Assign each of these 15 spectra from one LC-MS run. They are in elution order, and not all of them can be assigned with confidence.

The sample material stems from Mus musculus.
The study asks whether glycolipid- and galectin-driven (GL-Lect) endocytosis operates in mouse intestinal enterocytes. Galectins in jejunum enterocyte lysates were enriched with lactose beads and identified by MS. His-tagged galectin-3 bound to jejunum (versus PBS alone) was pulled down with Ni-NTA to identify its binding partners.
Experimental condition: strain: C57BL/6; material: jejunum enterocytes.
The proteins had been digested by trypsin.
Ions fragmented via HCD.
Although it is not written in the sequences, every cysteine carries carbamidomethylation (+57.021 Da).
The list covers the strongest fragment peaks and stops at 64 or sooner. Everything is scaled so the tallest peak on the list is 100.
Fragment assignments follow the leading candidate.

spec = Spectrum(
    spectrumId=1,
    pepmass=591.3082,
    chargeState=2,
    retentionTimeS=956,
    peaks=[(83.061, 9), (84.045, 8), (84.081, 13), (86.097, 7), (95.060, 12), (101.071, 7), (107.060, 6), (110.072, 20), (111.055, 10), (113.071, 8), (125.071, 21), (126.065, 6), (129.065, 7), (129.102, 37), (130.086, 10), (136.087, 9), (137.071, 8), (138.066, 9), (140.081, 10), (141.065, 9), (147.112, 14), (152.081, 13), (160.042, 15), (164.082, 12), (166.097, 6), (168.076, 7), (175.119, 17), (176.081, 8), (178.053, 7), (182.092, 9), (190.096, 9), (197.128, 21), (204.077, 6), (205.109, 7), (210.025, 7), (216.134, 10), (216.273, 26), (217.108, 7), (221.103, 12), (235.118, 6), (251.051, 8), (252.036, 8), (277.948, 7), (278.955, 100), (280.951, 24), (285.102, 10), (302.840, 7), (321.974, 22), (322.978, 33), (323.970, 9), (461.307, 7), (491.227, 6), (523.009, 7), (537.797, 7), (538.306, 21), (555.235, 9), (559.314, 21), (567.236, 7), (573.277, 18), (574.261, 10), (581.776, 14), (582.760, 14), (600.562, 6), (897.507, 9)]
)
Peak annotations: [(147.112, "y1 +K"), (461.307, "y4 +VSK"), (897.507, "y8"), (285.102, "b2 +HM[+15.9949]"), (129.102, "y1-H2O"), (130.086, "y1-NH3"), (559.314, "y5-NH3"), (221.103, "b2-CH4SO"), (84.081, "K-NH3 immonium"), (86.097, "L/I immonium"), (110.072, "H immonium")]
Candidate sequences:
#1 HM[+15.9949]HIADVSKK: 90%

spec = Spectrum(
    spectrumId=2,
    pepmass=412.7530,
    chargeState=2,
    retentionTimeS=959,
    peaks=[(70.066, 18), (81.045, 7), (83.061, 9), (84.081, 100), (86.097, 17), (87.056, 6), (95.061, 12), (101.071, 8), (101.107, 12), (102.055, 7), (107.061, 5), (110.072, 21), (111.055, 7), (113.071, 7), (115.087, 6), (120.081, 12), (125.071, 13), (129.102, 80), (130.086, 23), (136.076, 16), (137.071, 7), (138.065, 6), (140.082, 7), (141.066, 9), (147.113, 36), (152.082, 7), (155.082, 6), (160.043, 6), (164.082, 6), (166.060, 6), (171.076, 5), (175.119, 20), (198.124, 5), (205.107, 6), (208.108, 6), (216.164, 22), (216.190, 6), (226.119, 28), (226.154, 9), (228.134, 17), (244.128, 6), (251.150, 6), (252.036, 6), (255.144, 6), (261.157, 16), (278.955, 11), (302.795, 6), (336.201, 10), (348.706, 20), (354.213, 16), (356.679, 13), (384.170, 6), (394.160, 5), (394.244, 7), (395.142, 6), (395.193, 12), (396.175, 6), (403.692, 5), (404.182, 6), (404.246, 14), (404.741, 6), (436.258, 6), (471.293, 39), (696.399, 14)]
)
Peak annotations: [(147.113, "y1 +K"), (261.157, "y2 +N"), (471.293, "y4 +PL"), (696.399, "y6 +PQ"), (348.706, "y6^2"), (226.154, "b2 +KP"), (354.213, "b3 +Q"), (129.102, "y1-H2O"), (130.086, "y1-NH3"), (244.128, "y2-NH3"), (336.201, "b3-H2O"), (101.107, "a1"), (436.258, "PQPL internal"), (70.066, "P immonium"), (84.081, "K-NH3 immonium"), (86.097, "L/I immonium"), (87.056, "N immonium"), (101.071, "Q immonium")]
Candidate sequences:
#1 KPQPLNK: 95%

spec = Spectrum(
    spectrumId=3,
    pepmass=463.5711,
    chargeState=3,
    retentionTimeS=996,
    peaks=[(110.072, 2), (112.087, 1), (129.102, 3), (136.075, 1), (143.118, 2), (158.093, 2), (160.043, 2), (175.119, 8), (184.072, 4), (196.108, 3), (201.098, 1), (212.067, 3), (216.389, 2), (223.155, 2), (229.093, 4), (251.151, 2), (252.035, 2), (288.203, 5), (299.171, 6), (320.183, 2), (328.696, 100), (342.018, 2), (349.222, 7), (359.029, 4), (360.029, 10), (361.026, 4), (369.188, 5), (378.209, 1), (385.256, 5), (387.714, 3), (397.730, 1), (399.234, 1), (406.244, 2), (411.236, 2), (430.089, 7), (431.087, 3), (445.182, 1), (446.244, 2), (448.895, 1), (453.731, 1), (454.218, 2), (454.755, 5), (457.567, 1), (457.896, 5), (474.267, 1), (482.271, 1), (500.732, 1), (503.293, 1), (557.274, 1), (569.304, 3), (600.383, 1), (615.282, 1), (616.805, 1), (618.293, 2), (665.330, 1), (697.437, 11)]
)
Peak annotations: [(175.119, "y1 +R"), (503.293, "y4 +NLT"), (387.714, "y6^2 +RD"), (616.805, "y11^2"), (158.093, "b3^2 +RGT"), (615.282, "b6 +NAD"), (500.732, "b9^2 +RDN"), (557.274, "b10^2 +L"), (457.567, "precursor-H2O^3"), (457.896, "precursor-NH3^3"), (112.087, "R-NH3 immonium")]
Candidate sequences:
#1 RGTNADRDNLTR: 90%

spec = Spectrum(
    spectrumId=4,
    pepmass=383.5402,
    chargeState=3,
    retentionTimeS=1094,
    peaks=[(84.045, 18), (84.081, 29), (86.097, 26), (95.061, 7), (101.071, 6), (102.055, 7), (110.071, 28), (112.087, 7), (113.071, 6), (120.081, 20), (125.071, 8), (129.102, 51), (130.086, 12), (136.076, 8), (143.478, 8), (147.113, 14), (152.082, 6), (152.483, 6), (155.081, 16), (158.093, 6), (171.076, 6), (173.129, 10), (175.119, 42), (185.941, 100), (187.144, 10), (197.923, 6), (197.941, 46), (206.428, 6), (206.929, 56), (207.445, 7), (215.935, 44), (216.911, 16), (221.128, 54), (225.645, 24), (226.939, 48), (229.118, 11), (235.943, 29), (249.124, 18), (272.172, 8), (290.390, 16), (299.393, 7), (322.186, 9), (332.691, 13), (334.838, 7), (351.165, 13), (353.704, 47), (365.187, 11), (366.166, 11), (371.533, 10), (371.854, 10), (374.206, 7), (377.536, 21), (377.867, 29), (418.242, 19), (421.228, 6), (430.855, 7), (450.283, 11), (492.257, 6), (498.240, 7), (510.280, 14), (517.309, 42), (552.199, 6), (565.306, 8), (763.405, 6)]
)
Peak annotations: [(147.113, "y1 +K"), (450.283, "y3 +FR"), (225.645, "y3^2"), (565.306, "y4 +D"), (763.405, "y6 +PT"), (129.102, "y1-H2O"), (130.086, "y1-NH3"), (101.071, "a1"), (377.536, "precursor-H2O^3"), (377.867, "precursor-NH3^3"), (84.045, "E-H2O immonium"), (84.081, "K-NH3 immonium"), (102.055, "E immonium"), (112.087, "R-NH3 immonium"), (120.081, "F immonium")]
Candidate sequences:
#1 QEKPTDFRK: 90%

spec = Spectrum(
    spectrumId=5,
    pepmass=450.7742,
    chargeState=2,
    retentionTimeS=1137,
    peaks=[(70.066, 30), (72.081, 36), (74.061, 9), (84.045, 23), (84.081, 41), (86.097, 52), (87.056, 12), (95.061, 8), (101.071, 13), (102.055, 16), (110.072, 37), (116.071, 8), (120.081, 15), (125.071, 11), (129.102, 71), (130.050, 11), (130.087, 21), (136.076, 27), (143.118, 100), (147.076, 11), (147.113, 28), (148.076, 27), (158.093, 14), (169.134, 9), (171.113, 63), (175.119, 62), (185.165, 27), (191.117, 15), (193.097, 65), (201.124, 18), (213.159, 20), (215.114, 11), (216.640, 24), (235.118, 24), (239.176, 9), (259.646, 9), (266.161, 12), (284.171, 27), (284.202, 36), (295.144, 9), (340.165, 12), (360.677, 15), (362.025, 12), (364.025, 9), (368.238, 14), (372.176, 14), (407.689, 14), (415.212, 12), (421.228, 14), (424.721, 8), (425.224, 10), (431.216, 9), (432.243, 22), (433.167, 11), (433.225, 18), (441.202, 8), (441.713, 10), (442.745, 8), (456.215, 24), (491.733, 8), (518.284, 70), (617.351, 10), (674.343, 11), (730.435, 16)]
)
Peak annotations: [(147.113, "y1 +K"), (284.171, "y2 +H"), (421.228, "y3 +H"), (518.284, "y4 +P"), (259.646, "y4^2"), (617.351, "y5 +V"), (730.435, "y6 +L"), (171.113, "b2 +AV"), (129.102, "y1-H2O"), (130.087, "y1-NH3"), (266.161, "y2-H2O"), (143.118, "a2"), (372.176, "PHH internal"), (70.066, "P immonium"), (72.081, "V immonium"), (84.081, "K-NH3 immonium"), (86.097, "L/I immonium"), (110.072, "H immonium")]
Candidate sequences:
#1 AVLVPHHK: 99%

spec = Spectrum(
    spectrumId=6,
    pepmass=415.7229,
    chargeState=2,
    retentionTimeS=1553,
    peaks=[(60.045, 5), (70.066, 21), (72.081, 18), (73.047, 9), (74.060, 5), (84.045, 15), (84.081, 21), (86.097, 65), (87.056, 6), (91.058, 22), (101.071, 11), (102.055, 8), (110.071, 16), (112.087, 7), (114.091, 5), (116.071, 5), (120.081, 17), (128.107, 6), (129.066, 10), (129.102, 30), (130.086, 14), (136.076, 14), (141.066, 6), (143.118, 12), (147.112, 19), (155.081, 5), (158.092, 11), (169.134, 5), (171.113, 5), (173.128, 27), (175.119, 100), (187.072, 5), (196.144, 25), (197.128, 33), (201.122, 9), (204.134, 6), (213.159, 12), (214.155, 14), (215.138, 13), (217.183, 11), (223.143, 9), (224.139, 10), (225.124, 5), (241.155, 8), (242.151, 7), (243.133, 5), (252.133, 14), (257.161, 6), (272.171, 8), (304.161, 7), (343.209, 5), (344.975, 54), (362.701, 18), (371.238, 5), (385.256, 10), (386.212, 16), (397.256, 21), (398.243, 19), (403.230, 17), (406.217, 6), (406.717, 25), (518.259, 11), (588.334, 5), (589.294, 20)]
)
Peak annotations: [(175.119, "y1 +R"), (304.161, "y2 +E"), (403.230, "y3 +V"), (518.259, "y4 +D"), (589.294, "y5 +A"), (242.151, "b2 +QI"), (158.092, "y1-NH3"), (224.139, "b2-H2O"), (225.124, "b2-NH3"), (101.071, "a1"), (214.155, "a2"), (406.717, "precursor-H2O^2"), (72.081, "V immonium"), (84.045, "E-H2O immonium"), (86.097, "L/I immonium"), (102.055, "E immonium"), (112.087, "R-NH3 immonium")]
Candidate sequences:
#1 QIADVER: 98%

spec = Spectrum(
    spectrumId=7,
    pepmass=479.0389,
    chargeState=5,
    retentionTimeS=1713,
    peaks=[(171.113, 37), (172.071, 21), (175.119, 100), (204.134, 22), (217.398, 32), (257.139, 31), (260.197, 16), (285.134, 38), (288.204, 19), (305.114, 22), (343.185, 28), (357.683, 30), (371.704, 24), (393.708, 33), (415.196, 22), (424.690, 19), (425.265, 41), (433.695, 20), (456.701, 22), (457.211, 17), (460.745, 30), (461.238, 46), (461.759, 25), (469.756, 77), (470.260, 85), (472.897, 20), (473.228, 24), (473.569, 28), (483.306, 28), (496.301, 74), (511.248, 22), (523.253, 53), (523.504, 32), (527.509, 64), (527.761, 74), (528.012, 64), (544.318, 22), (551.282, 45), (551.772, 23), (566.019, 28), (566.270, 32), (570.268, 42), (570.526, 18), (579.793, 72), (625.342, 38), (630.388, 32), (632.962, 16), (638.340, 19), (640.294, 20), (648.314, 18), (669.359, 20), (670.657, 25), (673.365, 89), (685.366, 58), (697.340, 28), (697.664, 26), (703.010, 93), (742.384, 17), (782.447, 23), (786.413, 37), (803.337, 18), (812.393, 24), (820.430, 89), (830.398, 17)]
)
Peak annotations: [(175.119, "y1 +R"), (288.204, "y2 +L"), (425.265, "y3 +H"), (496.301, "y4 +A"), (625.342, "y5 +E"), (551.282, "y9^2"), (579.793, "y10^2 +G"), (648.314, "y11^2 +H"), (632.962, "y16^3"), (670.657, "y17^3 +L"), (703.010, "y18^3 +P"), (171.113, "b2 +IG")]
Candidate sequences:
#1 IGNPLDRDTNHGPQNHEAHLR: 99%

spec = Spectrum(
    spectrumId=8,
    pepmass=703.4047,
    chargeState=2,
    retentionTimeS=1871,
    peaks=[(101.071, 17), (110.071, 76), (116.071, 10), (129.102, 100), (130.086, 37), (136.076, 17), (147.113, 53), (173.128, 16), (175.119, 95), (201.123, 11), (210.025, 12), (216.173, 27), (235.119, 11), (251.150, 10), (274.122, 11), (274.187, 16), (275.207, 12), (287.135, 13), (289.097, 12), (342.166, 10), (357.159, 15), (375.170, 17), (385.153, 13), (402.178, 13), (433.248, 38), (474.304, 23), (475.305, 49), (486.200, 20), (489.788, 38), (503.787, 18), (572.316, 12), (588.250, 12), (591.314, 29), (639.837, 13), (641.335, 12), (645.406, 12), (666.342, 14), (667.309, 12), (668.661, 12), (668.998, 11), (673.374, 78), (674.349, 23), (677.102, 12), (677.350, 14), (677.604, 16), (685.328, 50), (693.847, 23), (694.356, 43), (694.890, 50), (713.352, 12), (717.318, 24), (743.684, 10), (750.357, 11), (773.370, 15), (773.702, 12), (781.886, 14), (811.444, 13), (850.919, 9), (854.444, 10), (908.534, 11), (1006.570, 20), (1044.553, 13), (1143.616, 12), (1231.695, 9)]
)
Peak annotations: [(175.119, "y1 +R"), (641.335, "b5"), (1231.695, "b10"), (694.890, "precursor-NH3^2"), (101.071, "Q immonium"), (110.071, "H immonium")]
Candidate sequences:
#1 LRQENLQLVHR: 40%

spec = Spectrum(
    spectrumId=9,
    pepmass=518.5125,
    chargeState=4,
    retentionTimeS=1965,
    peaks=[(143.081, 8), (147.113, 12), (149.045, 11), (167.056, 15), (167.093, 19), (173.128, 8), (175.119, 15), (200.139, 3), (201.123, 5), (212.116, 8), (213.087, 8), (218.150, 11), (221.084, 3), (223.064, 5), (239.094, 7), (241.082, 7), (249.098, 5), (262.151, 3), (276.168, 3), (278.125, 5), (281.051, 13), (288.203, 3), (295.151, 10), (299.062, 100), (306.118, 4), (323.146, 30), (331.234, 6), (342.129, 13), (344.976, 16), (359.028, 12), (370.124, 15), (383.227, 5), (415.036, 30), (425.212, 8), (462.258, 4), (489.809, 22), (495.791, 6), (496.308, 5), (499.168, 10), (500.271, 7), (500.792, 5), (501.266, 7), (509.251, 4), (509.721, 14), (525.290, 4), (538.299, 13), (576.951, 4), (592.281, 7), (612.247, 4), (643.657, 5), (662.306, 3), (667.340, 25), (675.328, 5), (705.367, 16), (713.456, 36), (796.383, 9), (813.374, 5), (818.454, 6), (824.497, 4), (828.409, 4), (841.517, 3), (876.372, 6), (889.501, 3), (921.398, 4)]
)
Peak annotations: [(175.119, "y1 +R"), (525.290, "y4 +HVN"), (813.374, "y6 +CQ"), (675.328, "y11^2"), (576.951, "y14^3 +LEH"), (643.657, "y16^3 +SL"), (667.340, "y17^3 +A"), (143.081, "b2 +AA")]
Candidate sequences:
#1 AASLLEHHASQLCQHVNR: 90%

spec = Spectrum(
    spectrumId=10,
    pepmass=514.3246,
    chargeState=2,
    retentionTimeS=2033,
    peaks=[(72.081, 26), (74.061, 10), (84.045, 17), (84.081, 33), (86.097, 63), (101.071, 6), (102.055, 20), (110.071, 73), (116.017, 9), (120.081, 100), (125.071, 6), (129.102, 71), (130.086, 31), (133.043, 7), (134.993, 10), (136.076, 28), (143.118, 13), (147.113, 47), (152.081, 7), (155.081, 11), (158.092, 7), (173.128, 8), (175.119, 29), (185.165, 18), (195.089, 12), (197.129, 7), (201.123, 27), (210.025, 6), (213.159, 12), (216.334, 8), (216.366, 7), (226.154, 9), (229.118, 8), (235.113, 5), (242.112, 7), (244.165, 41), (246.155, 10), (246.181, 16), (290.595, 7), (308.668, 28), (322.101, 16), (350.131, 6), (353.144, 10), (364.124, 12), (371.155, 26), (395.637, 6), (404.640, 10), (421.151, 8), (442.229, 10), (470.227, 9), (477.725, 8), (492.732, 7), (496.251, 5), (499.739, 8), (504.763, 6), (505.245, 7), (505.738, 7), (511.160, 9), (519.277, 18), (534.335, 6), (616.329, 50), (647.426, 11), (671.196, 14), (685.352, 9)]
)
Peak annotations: [(147.113, "y1 +K"), (244.165, "y2 +P"), (195.089, "b2 +HG"), (534.335, "b5 +LLL"), (647.426, "b6 +I"), (129.102, "y1-H2O"), (130.086, "y1-NH3"), (226.154, "y2-H2O"), (84.081, "K-NH3 immonium"), (86.097, "L/I immonium"), (110.071, "H immonium")]
Candidate sequences:
#1 HGLLLIHPK: 99%

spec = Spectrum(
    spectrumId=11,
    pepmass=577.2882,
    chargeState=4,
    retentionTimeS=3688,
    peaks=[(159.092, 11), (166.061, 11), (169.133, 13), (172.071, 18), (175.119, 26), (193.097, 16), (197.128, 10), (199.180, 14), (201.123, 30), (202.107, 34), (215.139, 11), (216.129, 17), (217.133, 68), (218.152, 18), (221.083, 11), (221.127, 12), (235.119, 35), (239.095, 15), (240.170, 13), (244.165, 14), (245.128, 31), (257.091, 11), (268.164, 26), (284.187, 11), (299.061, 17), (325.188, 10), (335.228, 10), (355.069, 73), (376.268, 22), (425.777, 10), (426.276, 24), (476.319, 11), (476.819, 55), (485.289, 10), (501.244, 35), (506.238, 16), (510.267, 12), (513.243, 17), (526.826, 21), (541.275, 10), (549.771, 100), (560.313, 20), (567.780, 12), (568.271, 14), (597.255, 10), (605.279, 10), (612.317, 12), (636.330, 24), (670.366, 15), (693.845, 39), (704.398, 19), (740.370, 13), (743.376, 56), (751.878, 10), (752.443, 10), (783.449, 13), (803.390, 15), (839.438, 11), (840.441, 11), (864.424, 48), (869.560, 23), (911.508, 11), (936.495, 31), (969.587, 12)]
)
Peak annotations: [(218.152, "y2 +AK"), (704.398, "y8"), (864.424, "y9 +C"), (501.244, "y10^2 +H"), (549.771, "y11^2 +P"), (172.071, "b2 +GN"), (201.123, "y2-NH3"), (325.188, "PVQ internal"), (513.243, "HFLD internal")]
Candidate sequences:
#1 GNTPVQVHFLDPHCSASLAGAK: 90%

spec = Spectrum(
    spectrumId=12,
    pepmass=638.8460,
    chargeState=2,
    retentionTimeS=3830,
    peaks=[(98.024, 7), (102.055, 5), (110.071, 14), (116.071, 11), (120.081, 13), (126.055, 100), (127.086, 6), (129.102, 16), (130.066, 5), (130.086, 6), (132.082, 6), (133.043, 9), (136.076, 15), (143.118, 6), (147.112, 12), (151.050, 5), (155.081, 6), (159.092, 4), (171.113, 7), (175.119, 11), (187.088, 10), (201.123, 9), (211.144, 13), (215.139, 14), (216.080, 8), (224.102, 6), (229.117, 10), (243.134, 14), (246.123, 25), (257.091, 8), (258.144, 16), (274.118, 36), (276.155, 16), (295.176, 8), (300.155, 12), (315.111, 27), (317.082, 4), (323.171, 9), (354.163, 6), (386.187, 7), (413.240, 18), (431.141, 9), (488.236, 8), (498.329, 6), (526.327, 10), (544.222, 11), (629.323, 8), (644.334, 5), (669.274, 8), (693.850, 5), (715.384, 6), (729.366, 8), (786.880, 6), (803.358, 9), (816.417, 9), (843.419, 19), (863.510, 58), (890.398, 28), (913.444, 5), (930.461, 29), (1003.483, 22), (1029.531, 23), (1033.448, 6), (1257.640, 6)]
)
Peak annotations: [(175.119, "y1 +R"), (863.510, "y9"), (155.081, "b2 +GP"), (315.111, "b3 +C"), (127.086, "a2"), (133.043, "C(cam) immonium")]
Candidate sequences:
#1 GPCVPGIAVGPPR: 90%

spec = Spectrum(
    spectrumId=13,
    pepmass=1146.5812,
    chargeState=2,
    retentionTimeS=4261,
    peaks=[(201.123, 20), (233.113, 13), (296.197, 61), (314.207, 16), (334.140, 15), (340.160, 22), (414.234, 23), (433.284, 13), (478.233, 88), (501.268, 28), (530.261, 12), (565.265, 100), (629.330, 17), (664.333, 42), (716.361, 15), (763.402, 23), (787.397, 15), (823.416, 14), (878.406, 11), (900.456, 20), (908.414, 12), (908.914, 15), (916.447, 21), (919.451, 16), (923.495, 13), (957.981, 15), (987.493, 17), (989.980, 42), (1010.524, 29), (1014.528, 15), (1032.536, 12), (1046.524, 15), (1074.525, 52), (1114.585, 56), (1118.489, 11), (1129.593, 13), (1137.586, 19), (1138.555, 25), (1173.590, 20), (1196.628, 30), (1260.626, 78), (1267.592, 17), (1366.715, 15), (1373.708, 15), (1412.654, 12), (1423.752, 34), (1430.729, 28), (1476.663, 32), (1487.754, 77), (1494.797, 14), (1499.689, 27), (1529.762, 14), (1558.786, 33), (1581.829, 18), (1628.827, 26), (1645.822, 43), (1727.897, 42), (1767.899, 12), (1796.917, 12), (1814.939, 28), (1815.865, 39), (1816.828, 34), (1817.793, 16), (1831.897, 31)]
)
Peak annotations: [(478.233, "y4"), (565.265, "y5 +S"), (664.333, "y6 +V"), (763.402, "y7 +V"), (900.456, "y8 +H"), (987.493, "y9 +S"), (1074.525, "y10 +S"), (1173.590, "y11 +V"), (1260.626, "y12 +S"), (1373.708, "y13 +I"), (1430.729, "y14 +G"), (1487.754, "y15 +G"), (1558.786, "y16 +A"), (1645.822, "y17 +S"), (823.416, "y17^2"), (1831.897, "y19 +GE"), (916.447, "y19^2"), (989.980, "y20^2 +F"), (1046.524, "y21^2 +I"), (201.123, "b2 +VT"), (314.207, "b3 +I"), (919.451, "b10"), (1032.536, "b11 +I"), (1529.762, "b16"), (1628.827, "b17 +V"), (1727.897, "b18 +V"), (1814.939, "b19 +S"), (414.234, "y4-CH4SO"), (501.268, "y5-CH4SO"), (923.495, "y9-CH4SO"), (1010.524, "y10-CH4SO"), (1196.628, "y12-CH4SO"), (1423.752, "y15-CH4SO"), (1494.797, "y16-CH4SO"), (1581.829, "y17-CH4SO"), (957.981, "y20-CH4SO^2"), (296.197, "b3-H2O"), (629.330, "b6-H2O"), (716.361, "b7-H2O"), (787.397, "b8-H2O"), (1014.528, "b11-H2O"), (1796.917, "b19-H2O"), (1114.585, "precursor-CH4SO^2"), (1137.586, "precursor-H2O^2"), (334.140, "FGE internal")]
Candidate sequences:
#1 VTIFGESAGGISVSSHVVSPM[+15.9949]SK: 99%

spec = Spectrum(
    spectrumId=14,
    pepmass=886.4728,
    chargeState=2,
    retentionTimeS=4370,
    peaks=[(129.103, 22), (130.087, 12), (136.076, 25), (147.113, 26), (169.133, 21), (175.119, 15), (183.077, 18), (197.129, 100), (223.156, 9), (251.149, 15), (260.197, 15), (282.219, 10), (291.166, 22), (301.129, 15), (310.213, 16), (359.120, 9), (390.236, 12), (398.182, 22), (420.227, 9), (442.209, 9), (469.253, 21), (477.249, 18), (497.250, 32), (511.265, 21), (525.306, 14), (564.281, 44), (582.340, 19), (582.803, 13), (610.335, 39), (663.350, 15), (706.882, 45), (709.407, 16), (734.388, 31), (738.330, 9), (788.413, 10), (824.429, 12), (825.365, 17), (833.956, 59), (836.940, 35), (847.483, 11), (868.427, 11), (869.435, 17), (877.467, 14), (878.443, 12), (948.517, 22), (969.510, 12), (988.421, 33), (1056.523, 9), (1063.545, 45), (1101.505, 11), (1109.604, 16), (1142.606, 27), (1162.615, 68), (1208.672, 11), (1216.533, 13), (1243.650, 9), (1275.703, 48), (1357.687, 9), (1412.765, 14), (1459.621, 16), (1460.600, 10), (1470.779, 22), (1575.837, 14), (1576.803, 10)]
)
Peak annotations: [(147.113, "y1 +K"), (260.197, "y2 +L"), (420.227, "y3 +C"), (477.249, "y4 +G"), (564.281, "y5 +S"), (663.350, "y6 +V"), (734.388, "y7 +A"), (948.517, "y9 +TI"), (1063.545, "y10 +D"), (1162.615, "y11 +V"), (1275.703, "y12 +L"), (1412.765, "y13 +H"), (706.882, "y13^2"), (1575.837, "y14 +Y"), (788.413, "y14^2"), (836.940, "y15^2 +P"), (197.129, "b2 +VP"), (497.250, "b4 +YH"), (610.335, "b5 +L"), (709.407, "b6 +V"), (824.429, "b7 +D"), (1109.604, "b10 +TIA"), (1208.672, "b11 +V"), (129.103, "y1-H2O"), (130.087, "y1-NH3"), (169.133, "a2"), (469.253, "a4"), (582.340, "a5"), (877.467, "precursor-H2O^2"), (223.156, "HL-CO internal"), (251.149, "HL internal"), (301.129, "YH internal"), (398.182, "PYH internal"), (511.265, "PYHL internal"), (136.076, "Y immonium")]
Candidate sequences:
#1 VPYHLVDTIAVSGCLK: 99%

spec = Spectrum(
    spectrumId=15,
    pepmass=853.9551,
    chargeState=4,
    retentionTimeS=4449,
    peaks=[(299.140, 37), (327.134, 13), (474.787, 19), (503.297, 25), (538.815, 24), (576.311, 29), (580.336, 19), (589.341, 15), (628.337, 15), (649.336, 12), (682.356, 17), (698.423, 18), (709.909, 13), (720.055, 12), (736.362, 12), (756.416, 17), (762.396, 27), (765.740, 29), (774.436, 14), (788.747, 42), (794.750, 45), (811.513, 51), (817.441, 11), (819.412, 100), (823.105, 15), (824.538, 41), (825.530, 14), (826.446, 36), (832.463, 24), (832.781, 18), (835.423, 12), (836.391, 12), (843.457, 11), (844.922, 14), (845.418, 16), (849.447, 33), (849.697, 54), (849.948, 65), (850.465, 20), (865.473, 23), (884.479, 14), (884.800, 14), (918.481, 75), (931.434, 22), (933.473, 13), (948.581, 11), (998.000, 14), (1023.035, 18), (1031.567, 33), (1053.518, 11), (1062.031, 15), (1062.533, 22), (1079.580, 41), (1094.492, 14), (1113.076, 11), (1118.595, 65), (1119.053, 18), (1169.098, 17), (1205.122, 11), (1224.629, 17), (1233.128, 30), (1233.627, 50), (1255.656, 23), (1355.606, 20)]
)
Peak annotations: [(576.311, "y6"), (762.396, "y7 +W"), (819.412, "y8 +G"), (918.481, "y9 +V"), (1031.567, "y10 +I"), (1118.595, "y11 +S"), (1255.656, "y12 +H"), (628.337, "y12^2"), (933.473, "y17^2"), (998.000, "y18^2 +E"), (1062.031, "y19^2 +Q"), (1169.098, "y21^2 +TL"), (1233.128, "y23^2 +GA"), (698.423, "b6"), (811.513, "b7 +L"), (474.787, "b8^2 +H"), (503.297, "b9^2 +G"), (538.815, "b10^2 +A"), (589.341, "b11^2 +T"), (709.909, "b13^2 +LQ"), (774.436, "b14^2 +E"), (649.336, "b17^3 +HTC"), (1023.035, "b18^2 +V"), (682.356, "b18^3"), (1079.580, "b19^2 +L"), (720.055, "b19^3"), (765.740, "b20^3 +H"), (794.750, "b21^3 +S"), (865.473, "b23^3 +IV"), (884.479, "b24^3 +G"), (1053.518, "y19-NH3^2"), (580.336, "b11-H2O^2"), (849.447, "precursor-H2O^4"), (849.697, "precursor-NH3^4"), (849.948, "precursor-NH3^4 iso1"), (1062.533, "y19^2 iso1"), (1233.627, "y23^2 iso1")]
Candidate sequences:
#1 LRESIVLHGATLQEHTCVLHSIVGWGSTVGR: 99%